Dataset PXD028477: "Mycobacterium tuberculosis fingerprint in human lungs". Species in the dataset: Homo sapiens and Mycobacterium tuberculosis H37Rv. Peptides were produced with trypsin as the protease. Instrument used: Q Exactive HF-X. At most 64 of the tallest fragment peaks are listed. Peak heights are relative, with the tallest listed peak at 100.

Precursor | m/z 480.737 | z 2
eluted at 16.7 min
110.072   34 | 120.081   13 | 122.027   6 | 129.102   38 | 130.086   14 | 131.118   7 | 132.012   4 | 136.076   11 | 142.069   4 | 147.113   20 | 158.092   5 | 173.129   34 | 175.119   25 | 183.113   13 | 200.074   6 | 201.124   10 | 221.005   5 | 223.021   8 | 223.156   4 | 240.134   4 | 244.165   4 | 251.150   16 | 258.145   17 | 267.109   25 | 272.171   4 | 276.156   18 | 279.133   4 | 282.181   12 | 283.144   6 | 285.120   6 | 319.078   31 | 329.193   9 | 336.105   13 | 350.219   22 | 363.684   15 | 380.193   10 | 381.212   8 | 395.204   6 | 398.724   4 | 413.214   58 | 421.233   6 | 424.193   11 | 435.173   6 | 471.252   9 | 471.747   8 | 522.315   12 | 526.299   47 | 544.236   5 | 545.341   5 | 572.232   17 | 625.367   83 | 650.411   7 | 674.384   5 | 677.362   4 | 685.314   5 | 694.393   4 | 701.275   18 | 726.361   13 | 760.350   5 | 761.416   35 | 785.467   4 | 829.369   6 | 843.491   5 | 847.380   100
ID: LC(+119.00)VLHEK 90%
Molecular formula: C40H69N11O12S2
Explained intensity: 58%
Bonds covered: 6 of 6
Order not shown by the fragments: none
Labelled peaks: 847.38 -> y6, 625.37 -> y5, 413.21 -> y3, 526.30 -> y4, 129.10 -> y1-H2O, 110.07 -> immonium H, 267.11 -> int HE, 350.22 -> int VLH, 147.11 -> y1, 276.16 -> y2, 572.23 -> int C(+119.00)VLH, 258.15 -> y2-H2O, 251.15 -> int LH, 130.09 -> y1-NH3, 336.11 -> b2, 424.19 -> y6^2, 380.19 -> int LHE, 435.17 -> b3, 395.20 -> y3-H2O, 829.37 -> y6-H2O, 685.31 -> b5, 223.16 -> int LH-CO